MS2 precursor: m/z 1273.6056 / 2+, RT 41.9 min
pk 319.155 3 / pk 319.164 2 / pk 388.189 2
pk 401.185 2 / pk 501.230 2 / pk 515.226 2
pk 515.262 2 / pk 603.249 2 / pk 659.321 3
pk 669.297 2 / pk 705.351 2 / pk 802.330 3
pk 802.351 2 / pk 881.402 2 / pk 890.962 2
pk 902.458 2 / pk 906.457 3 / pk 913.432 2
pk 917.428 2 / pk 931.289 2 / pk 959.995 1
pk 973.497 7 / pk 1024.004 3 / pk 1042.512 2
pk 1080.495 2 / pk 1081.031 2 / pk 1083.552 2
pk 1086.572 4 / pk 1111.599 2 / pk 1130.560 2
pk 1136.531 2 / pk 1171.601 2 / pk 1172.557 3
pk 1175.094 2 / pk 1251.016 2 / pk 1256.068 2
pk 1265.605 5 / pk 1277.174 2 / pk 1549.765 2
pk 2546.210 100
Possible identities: {"EASVNWDPVDM(ox)TVLANEQVIDGK": "90%"}
PTMs: oxidation on M11
Molecular formula: C109H172N28O40S
Theoretical neutral mass: 2545.2006 Da
Precursor error: -1.6 ppm
Share of listed intensity explained: 65%
Bonds covered: 6 of 22
Protein's organism: Caulobacter vibrioides
Observed mass: 2545.197 Da
Assigned peaks: y3 319.164, b5 501.230, b6-H2O 669.297, b7 802.330, y8 902.458, y9 973.497, y10 1086.572, prec 2546.210

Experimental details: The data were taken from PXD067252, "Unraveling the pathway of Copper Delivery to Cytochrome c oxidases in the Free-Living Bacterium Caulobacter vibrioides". Sample: Caulobacter vibrioides NA1000. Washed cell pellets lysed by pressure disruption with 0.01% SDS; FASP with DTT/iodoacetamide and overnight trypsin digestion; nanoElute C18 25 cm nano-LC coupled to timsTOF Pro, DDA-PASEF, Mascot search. Sample conditions: strain: NA1000; material: whole cells. Proteolysis: trypsin. The instrument used was timsTOF Pro.